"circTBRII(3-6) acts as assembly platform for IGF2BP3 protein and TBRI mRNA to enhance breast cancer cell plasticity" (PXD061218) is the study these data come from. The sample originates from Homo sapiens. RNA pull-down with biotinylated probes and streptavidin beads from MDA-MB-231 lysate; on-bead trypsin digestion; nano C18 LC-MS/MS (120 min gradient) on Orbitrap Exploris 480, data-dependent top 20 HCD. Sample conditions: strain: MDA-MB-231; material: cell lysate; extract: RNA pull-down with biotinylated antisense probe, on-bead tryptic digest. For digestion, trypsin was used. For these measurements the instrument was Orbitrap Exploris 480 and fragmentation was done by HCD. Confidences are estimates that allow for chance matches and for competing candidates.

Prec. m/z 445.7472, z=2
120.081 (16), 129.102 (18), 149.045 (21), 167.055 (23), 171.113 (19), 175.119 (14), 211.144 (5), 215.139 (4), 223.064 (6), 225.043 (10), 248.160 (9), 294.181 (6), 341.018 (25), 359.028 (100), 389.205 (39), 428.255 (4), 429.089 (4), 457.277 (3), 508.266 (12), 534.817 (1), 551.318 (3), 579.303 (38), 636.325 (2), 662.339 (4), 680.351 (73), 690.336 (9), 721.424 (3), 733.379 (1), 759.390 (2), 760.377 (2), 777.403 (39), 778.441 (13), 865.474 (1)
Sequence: IPTAWFR 99%
Mods: none
Formula: C44H63N11O9
Error: -1.3 ppm
Matched intensity: 47%
Bond coverage: 5 of 6
Protein: Obscurin-like protein 1 (OBSL1, O75147)
Residues: 369-375
Taxon: Homo sapiens
Observed mass: 889.480 Da
Order taken from the database: W5-F6
Annotation:
ion	m/z
y1 +R	175.119
y3 +WF	508.266
y4 +A	579.303
y5 +T	680.351
y6 +P	777.403
y6++	389.205
b2 +IP	211.144
y5-H2O	662.339
y6-H2O	759.390
y6-NH3	760.377
b3-H2O	294.181
F immonium	120.081